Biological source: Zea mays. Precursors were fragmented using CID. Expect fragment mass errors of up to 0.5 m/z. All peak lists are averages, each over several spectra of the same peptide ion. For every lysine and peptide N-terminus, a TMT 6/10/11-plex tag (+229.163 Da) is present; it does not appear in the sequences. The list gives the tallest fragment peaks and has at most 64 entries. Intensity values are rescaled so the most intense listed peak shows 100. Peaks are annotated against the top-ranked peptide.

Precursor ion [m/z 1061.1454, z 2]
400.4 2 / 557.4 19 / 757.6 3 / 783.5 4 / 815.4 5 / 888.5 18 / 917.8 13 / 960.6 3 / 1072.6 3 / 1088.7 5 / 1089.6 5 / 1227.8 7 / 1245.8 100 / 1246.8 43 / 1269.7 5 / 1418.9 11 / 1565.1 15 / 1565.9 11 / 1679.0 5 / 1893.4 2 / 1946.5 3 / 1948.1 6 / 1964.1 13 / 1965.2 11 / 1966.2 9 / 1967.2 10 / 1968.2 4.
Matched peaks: 888.5 y8 | 1245.8 y9 | 1565.1 y12 | 557.4 b3 | 815.4 b11(2+) | 917.8 b13(2+) | 1227.8 y9-18 | 1246.8 y9 13C | 1565.9 y12 13C
Match: TLLFGDKPVTVFGIR
Confidence: strong, 90%
Cleavages seen: 5 of 14; Protein: Glyceraldehyde-3-phosphate dehydrogenase 1, cytosolic (GAPC1, P08735); Organism: Zea mays; Order taken from the database: T1-L3, F4-D6, P8-V11, F12-G13, I14-R15